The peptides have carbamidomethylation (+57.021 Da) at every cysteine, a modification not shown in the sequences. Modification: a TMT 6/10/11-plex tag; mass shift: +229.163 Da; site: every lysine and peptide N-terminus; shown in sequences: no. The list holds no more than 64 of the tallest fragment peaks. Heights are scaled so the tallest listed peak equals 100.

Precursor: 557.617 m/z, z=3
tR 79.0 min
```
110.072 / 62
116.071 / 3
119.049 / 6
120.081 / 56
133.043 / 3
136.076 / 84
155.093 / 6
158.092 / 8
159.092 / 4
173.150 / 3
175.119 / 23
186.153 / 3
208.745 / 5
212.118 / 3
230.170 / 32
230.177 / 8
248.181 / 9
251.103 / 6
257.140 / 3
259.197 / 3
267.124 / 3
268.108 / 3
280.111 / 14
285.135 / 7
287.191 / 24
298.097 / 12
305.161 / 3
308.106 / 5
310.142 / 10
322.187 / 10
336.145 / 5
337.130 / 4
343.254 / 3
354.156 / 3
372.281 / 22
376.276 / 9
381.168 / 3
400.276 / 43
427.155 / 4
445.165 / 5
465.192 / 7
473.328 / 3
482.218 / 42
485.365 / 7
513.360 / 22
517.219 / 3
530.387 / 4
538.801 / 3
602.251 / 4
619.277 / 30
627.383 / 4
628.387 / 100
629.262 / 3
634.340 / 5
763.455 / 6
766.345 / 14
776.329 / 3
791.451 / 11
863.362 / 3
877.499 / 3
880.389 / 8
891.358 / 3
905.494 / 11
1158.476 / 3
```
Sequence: GLIDYNFHCFR (99%)
Molecular formula: C74[13C]4H112N19[15N]O19S; Theoretical neutral mass: 1669.8238 Da; Explained intensity: 85%
What each peak is:
| m/z | ion |
|---|---|
| 175.119 | y1 |
| 322.187 | y2 |
| 482.218 | y3 |
| 619.277 | y4 |
| 310.142 | y4²⁺ |
| 766.345 | y5 |
| 880.389 | y6 |
| 1158.476 | y8 |
| 287.191 | b1 |
| 400.276 | b2 |
| 513.360 | b3 |
| 628.387 | b4 |
| 791.451 | b5 |
| 905.494 | b6 |
| 158.092 | y1-NH3 |
| 305.161 | y2-NH3 |
| 465.192 | y3-NH3 |
| 602.251 | y4-NH3 |
| 863.362 | y6-NH3 |
| 259.197 | a1 |
| 372.281 | a2 |
| 485.365 | a3 |
| 763.455 | a5 |
| 877.499 | a6 |
| 257.140 | int(FH-CO) |
| 280.111 | int(CF-CO) |
| 285.135 | int(FH) |
| 298.097 | int(HC) |
| 308.106 | int(CF) |
| 445.165 | int(FHC) |
| 110.072 | immonium H |
| 120.081 | immonium F |
| 133.043 | immonium C(cam) |
| 136.076 | immonium Y |
| 230.170 | tag ion |

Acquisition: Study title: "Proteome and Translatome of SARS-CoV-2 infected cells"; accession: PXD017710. Derived from Homo sapiens. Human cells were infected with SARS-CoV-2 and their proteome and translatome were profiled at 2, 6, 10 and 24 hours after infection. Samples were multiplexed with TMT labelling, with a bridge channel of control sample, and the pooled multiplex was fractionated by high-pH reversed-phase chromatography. The proteins had been digested by trypsin. The measurements used Q Exactive HF as the mass spectrometer and HCD for fragmentation.